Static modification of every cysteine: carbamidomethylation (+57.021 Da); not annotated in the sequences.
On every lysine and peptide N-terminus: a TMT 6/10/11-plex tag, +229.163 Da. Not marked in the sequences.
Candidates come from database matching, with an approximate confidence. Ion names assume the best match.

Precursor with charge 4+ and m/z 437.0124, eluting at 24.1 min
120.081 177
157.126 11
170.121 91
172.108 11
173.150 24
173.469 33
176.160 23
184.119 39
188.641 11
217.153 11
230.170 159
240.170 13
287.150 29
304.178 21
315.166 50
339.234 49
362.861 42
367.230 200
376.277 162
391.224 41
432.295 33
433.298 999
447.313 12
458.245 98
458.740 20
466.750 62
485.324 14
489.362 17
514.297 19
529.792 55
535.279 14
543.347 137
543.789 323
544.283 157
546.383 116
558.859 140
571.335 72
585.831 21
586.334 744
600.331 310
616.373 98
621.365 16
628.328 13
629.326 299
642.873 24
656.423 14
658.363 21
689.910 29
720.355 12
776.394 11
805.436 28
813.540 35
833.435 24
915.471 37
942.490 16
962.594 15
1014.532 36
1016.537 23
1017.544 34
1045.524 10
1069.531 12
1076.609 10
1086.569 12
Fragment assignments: 376.277: y1 +K; 188.641: y1++; 433.298: y2 +G; 217.153: y2++; 546.383: y3 +I; 813.540: y6 +PGL; 485.324: y7++ +R; 558.859: y8++ +F; 616.373: y9++ +D; 689.910: y10++ +F; 367.230: b1 +H; 184.119: b1++; 514.297: b2 +F; 629.326: b3 +D; 315.166: b3++; 776.394: b4 +F; 466.750: b5++ +R; 1086.569: b7 +PG; 543.789: b7++; 362.861: b7+++; 600.331: b8++ +L; 915.471: b5-NH3; 535.279: b7-NH3++; 339.234: a1; 304.178: internal-FR; 120.081: imm. F; 230.170: whole tag
Sequences that fit:
1. HFDFRPGLIGK (near certain, 99%)
Modifications: only the fixed ones
Chemical formula: C77[13C]8H131N19[15N]2O18
Mass error: +0.9 ppm
Matched intensity: 64%
Bond coverage: 9 of 10
Measured neutral mass: 1744.020 Da
Residues whose order the peaks leave open: P6-G7

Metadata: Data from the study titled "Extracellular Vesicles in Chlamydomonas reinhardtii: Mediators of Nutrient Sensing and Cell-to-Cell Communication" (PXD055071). Sample species: Chlamydomonas reinhardtii. Conditions of this sample: material: extracellular vesicles from culture medium. Proteins were cut into peptides with trypsin. MS/MS on Orbitrap Fusion, fragmentation by HCD.